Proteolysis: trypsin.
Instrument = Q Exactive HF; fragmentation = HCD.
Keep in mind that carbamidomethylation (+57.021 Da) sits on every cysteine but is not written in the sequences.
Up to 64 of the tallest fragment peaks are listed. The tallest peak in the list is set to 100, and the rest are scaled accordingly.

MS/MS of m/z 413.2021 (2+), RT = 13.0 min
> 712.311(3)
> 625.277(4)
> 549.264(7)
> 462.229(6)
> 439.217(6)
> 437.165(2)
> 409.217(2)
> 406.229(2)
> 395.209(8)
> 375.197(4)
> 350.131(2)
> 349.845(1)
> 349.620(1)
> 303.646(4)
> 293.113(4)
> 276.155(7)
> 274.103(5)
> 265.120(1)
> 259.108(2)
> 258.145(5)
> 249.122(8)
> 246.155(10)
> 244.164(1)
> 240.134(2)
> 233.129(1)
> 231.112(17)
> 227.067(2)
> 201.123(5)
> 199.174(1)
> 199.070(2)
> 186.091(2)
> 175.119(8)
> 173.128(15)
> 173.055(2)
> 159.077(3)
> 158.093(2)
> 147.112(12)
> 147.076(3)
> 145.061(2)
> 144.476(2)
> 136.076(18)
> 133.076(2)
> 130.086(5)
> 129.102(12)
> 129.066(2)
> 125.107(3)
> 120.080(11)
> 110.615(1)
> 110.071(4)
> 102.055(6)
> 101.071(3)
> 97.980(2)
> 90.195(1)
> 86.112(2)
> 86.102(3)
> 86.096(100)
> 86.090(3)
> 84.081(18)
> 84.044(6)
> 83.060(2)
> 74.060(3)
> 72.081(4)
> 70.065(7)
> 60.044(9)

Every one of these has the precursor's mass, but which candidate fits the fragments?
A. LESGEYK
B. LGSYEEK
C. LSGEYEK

(C)

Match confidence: 99%
Assignments: imm. L/I 86.096, imm. K-NH3 84.081, imm. Y 136.076, a2 173.128, y1-H2O 129.102, y1 147.112, imm. S 60.044, y2 276.155, imm. E-H2O 84.044, y3 439.217, imm. E 102.055, int(SGE) 274.103, b2 201.123, b3 258.145, y1-NH3 130.086, int(EY) 293.113, y5 625.277, y6 712.311, int(SG) 145.061, int(GEY) 350.131, b3-H2O 240.134, int(SGEY) 437.165, int(EY-CO) 265.120